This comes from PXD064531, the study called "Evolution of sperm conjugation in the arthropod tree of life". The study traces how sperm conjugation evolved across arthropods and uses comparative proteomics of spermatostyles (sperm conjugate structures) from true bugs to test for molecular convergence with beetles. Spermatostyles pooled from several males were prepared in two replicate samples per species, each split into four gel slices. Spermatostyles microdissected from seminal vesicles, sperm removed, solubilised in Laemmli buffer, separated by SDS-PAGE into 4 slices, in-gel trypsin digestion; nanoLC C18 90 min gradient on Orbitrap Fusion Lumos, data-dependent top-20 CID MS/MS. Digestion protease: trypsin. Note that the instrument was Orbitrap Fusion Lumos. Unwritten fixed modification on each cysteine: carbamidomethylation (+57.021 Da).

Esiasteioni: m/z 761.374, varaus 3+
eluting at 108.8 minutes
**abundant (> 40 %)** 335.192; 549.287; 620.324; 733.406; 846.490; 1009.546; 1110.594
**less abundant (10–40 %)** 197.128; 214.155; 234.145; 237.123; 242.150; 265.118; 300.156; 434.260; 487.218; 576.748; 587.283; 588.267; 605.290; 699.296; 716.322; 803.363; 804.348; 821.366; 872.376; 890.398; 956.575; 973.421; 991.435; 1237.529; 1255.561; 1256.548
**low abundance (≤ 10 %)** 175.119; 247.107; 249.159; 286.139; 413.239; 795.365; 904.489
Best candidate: QLFDTESSTYTYLLADVTSK
Probability correct: 0.99
Other possibilities: none
Monoisotopic mass: 2281.1002 Da | Share of listed intensity explained: 76% | Backbone bonds with an ion: 12 of 19 | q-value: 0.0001 | Source protein: Persulfide dioxygenase ETHE1, mitochondrial (g.29162, A0A1B6FJV1) | Stretches of unproven order: Q1-L2, F3-T5, E6-S7, S8-Y10, S19-K20
Peak labels: 214.16 a2 | 234.15 y2 | 237.12 int. TY-CO | 242.15 b2 | 247.11 int. TY-H2O | 265.12 int. TY | 286.14 int. ADV | 300.16 int. LAD | 335.19 y3 | 413.24 int. LLAD | 434.26 y4 | 487.22 b4-NH3 | 549.29 y5 | 587.28 b5-H2O | 588.27 b5-NH3 | 605.29 b5 | 620.32 y6 | 716.32 b6-H2O | 733.41 y7 | 821.37 b7 | 846.49 y8 | 991.44 b9-H2O | 1009.55 y9 | 1110.59 y10